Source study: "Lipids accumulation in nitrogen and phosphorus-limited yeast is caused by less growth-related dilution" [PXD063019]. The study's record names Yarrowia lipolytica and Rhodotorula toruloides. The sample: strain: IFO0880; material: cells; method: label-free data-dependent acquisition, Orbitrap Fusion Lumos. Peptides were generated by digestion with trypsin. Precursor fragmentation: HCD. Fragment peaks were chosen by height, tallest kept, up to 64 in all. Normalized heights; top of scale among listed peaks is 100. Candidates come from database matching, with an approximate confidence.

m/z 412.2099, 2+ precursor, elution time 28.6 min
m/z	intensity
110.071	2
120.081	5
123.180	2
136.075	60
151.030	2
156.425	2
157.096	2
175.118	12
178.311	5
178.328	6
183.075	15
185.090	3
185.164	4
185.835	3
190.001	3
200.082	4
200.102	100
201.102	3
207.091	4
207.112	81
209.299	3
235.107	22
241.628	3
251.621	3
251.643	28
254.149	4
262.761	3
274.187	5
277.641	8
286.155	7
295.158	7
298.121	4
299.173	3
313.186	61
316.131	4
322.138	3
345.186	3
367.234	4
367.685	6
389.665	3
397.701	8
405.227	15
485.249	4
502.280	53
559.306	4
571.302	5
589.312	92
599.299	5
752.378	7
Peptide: AYSPMVR
Confidence: very high
Modifications: none
Mass error: -0.7 ppm
Bond coverage: 6 of 6
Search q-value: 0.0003
Observed mass: 822.405 Da
Labelled peaks: 589.312 is y5, 207.112 is a2, 136.075 is imm(Y), 502.280 is y4, 251.643 is y4²⁺, 235.107 is b2, 405.227 is y3, 175.118 is y1, 295.158 is y5²⁺, 286.155 is y5-H2O²⁺, 752.378 is y6, 367.685 is y6-H2O²⁺, 571.302 is y5-H2O, 274.187 is y2, 485.249 is y4-NH3, 316.131 is internal-SPM, 298.121 is internal-SPM-H2O, 322.138 is b3, 185.090 is internal-SP, 157.096 is internal-SP-CO